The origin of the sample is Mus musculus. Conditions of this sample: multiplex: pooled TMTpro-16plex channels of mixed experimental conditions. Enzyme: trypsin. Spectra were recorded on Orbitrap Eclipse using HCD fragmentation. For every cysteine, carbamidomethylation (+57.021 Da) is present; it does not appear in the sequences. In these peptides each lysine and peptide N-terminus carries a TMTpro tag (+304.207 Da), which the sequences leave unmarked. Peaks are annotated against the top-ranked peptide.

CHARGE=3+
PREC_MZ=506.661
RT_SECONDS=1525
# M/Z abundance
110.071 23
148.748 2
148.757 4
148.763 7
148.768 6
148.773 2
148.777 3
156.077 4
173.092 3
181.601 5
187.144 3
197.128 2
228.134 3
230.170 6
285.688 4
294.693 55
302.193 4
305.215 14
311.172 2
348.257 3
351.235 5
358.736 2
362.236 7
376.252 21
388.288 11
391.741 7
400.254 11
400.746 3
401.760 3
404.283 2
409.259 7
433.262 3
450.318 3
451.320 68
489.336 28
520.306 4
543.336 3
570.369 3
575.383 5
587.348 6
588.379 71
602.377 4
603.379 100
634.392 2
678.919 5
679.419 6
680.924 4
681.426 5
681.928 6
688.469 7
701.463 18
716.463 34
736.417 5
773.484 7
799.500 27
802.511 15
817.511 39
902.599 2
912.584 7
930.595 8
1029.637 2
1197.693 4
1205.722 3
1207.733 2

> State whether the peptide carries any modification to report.
No, nothing to report.

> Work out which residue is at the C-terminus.
K = lysine.

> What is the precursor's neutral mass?
1516.961 Da [(m/z − 1.00728) × 3].

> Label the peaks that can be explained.
110.071 = H immonium | 228.134 = LN internal | 294.693 = y2++ | 305.215 = tag ion | 348.257 = a1 | 351.235 = y3++ | 376.252 = b1 | 401.760 = y4++ | 451.320 = y1 | 489.336 = b2 | 570.369 = y2-H2O | 575.383 = a3 | 588.379 = y2 | 603.379 = b3 | 688.469 = a4 | 701.463 = y3 | 716.463 = b4 | 799.500 = b5-H2O | 802.511 = y4 | 817.511 = b5 | 902.599 = a6 | 912.584 = b6-H2O | 930.595 = b6 | 1029.637 = y6

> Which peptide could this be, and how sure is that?
ALNITIHK, almost certain, 99%

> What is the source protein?
Protein CLEC16A (Clec16a, Q80U30), residues 753 to 760.

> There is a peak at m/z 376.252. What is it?
m/z 376.252: b1, the first residue (A), charge 1+.